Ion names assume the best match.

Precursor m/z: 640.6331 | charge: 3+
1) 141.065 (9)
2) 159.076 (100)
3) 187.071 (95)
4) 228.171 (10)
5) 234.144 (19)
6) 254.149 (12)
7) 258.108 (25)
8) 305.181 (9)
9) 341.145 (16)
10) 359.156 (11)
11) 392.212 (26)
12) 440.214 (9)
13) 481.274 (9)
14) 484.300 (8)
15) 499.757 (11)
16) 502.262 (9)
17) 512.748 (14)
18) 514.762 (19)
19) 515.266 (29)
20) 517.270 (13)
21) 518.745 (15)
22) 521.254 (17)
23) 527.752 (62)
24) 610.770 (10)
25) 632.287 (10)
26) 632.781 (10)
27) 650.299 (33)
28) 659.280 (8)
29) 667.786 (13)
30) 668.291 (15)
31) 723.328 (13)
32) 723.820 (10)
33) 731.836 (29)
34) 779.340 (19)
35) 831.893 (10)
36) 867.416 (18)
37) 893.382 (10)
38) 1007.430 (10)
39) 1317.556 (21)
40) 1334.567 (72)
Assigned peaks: y2 234.14, y3 305.18, y4 392.21, y5 521.25, y6 650.30, y7 779.34, y8 893.38, y9 1007.43, y12 1334.57, y12++ 667.79, y13++ 731.84, y15++ 831.89, y16++ 867.42, b2 187.07, b3 258.11, b4 359.16, y6-H2O 632.29, y12-NH3++ 659.28, y13-NH3++ 723.33, b4-H2O 341.15, b5-H2O 440.21, a2 159.08, internal-VK 228.17, y12++ isotope 668.29
First choice: DAATVKPTENNEEESASK
Probability correct: 99%
Modified residues: none; Molecular formula: C77H126N22O35; Backbone bonds with an ion: 13 of 17; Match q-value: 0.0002; Observed mass: 1918.877 Da

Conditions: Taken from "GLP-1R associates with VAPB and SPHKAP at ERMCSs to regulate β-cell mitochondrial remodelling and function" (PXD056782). The biological source of the sample is Rattus norvegicus. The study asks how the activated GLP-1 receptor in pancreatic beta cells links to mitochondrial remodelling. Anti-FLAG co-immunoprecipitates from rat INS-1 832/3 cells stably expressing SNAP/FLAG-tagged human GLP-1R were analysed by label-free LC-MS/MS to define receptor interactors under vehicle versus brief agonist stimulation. The protein sample was treated with trypsin for digestion. Instrument: Q Exactive; fragmentation: HCD.